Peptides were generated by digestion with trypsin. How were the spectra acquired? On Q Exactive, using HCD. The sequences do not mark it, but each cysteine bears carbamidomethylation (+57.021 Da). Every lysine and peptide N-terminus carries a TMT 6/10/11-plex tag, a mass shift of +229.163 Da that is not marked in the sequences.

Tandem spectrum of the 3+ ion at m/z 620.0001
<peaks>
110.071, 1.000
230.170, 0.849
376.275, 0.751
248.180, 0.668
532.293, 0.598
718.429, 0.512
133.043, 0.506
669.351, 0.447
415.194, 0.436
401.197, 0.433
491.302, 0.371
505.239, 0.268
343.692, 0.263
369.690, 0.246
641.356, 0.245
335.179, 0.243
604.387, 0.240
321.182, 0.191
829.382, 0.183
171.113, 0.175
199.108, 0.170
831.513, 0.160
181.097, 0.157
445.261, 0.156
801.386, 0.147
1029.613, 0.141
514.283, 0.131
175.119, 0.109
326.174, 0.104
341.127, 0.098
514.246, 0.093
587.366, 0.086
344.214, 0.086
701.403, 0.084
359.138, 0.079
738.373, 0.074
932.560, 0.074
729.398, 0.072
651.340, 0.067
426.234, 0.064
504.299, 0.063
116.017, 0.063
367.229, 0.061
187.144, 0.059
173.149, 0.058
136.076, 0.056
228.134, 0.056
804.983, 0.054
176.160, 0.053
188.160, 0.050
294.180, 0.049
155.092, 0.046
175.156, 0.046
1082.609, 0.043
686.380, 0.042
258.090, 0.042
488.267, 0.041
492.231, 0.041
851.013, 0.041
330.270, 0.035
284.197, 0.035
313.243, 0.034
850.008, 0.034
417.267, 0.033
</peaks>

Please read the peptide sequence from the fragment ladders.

The 3+ precursor at m/z 620.0001 corresponds to a neutral mass of 1856.978 Da.

From the C-terminus, the y series, with water plus one proton (19.018) as its origin:
y1 376.275: +357.257 = K(+229.16)
y2 491.302: +115.027 = D
y3 604.387: +113.085 = L/I
y4 718.429: +114.042 = N
y5 831.513: +113.084 = L/I
y6 932.560: +101.047 = T
y7 1029.613: +97.053 = P
Remaining mass between the last y ion and MH+: 828.37 = a stretch that the mass alone does not identify

We read the b series from the N-terminus, starting from a proton (1.007):
b1 344.214: +343.207 = N with the terminal +229.16
b2 445.261: +101.047 = T
b3 532.293: +87.032 = S
b4 669.351: +137.058 = H
b5 829.382: +160.031 = C(+57.02)

So the match is NTSHCPTINLDK, and its mass works out to 1856.982 Da. Telling L from I takes more than these masses.

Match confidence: firm, 99%
Identified fragments:
immonium H: 110.071
immonium C(cam): 133.043
int. PT-28: 171.113
int. PT-18: 181.097
int. PT: 199.108
int. IN: 228.134
whole tag: 230.170
int. CP: 258.090
y3-17^2+: 294.180
b4-18^2+: 326.174
b4^2+: 335.179
int. CPT-18: 341.127
b1: 344.214
int. CPT: 359.138
y1: 376.275
b5^2+: 415.194
a2: 417.267
int. PTIN: 426.234
b2: 445.261
y2: 491.302
a3: 504.299
b7-18^2+: 505.239
b7^2+: 514.246
b3-18: 514.283
b3: 532.293
y3-17: 587.366
y3: 604.387
a4: 641.356
b4-18: 651.340
b4: 669.351
y4-17: 701.403
y4: 718.429
a5: 801.386
b5: 829.382
y5: 831.513
y6: 932.560
y7: 1029.613